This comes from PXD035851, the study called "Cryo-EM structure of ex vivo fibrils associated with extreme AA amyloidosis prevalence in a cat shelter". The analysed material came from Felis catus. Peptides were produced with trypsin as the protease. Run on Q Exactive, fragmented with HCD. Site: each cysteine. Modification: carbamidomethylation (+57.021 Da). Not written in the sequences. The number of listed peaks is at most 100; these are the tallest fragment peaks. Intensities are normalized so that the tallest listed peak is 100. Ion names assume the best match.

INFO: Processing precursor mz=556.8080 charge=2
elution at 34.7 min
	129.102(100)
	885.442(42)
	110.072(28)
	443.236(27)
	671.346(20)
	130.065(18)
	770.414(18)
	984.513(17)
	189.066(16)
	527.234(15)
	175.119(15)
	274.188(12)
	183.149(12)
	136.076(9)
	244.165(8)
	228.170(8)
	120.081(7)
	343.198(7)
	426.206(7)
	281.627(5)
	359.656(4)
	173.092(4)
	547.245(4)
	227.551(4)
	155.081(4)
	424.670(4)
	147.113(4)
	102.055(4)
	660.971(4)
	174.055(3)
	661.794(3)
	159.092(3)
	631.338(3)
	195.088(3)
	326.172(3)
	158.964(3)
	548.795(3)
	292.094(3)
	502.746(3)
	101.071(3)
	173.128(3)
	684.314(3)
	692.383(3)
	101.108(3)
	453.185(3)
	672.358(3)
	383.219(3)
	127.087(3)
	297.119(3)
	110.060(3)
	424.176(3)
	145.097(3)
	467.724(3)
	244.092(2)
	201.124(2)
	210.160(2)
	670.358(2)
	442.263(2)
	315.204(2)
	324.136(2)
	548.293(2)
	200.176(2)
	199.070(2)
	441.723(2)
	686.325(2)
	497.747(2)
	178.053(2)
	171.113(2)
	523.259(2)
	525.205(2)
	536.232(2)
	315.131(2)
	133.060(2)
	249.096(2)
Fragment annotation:
a1 101.108
y1 175.119
a2 200.176
b2-H2O 210.160
b2 228.170
a3 315.204
b3-NH3 326.172
b3 343.198
y4-NH3 426.206
b4 442.263
y4 443.236
parent-NH3^2 548.293
parent-NH3^2 isotope 548.795
y6 671.346
y7 770.414
y8 885.442
y9 984.513
Top candidate: KVDVDIPNGR
Conf.: firm
Also possible: none close
Mods: none; Formula: C47H81N15O16; Share of listed intensity explained: 33%; Bonds covered: 6 of 9; Protein: Lipocalin/cytosolic fatty-acid binding domain-containing protein (LOC109496317, A0ABI7VUI2); Protein positions: 76-85; Protein's organism: Felis catus; Order not fixed by the main ion series: D5-I6, P7-G9